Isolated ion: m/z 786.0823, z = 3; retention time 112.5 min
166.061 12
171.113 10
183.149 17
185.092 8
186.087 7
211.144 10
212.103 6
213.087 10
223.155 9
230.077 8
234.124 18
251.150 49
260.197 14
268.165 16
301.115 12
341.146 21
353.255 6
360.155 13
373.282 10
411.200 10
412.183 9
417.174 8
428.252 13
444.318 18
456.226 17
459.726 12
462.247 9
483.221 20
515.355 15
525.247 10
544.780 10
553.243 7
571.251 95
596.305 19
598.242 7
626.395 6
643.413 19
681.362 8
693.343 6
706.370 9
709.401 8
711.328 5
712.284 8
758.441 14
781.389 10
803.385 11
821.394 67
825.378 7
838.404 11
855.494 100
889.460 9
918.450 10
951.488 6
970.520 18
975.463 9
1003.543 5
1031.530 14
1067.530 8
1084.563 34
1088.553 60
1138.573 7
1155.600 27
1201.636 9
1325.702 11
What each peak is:
171.113  int LG
183.149  int PL-CO
185.092  int DP-CO
186.087  int AN
211.144  int PL
212.103  int PGG
213.087  int DP
223.155  a2
230.077  int ND
251.150  b2
260.197  y2
268.165  int PLG
301.115  int AND
341.146  int PDQ
360.155  int PFD
373.282  y3
411.200  b8^2
412.183  int PDQA
417.174  int GPFD
428.252  y8^2
444.318  y4
456.226  int PGGPF
459.726  b9^2
462.247  b5
483.221  int PDQAA
515.355  y5
544.780  b11^2
571.251  int PGGPFD
596.305  int PDQAAL
643.413  y6
706.370  b7
758.441  y7
803.385  b8-H2O
821.394  b8
855.494  y8
918.450  b9
970.520  y9
1003.543  a10
1031.530  b10
1067.530  y10-NH3
1084.563  y10
1088.553  b11
1138.573  y11-NH3
1155.600  y11
1201.636  b12
1325.702  y13
Sequence: LHPGGPFDPLGLANDPDQAALLK (0.99)
PTMs: none | Chemical formula: C107H166N28O32 | Monoisotopic mass: 2355.2223 Da | Explained intensity: 85% | Bond coverage: 17 of 22 | Observed mass: 2355.225 Da

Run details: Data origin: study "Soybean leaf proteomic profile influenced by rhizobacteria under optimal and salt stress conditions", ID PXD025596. Sample organism: Glycine max. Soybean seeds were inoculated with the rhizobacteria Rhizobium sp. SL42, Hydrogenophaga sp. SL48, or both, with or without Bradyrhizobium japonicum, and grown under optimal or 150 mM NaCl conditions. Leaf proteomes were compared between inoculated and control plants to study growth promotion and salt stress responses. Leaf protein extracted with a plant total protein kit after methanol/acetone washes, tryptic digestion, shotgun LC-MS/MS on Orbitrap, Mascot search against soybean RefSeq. Sample conditions: material: leaf; setting: growth chamber, vermiculite; time: 28 days after planting. Cleaved with trypsin. Measurements were performed with Q Exactive HF as the instrument.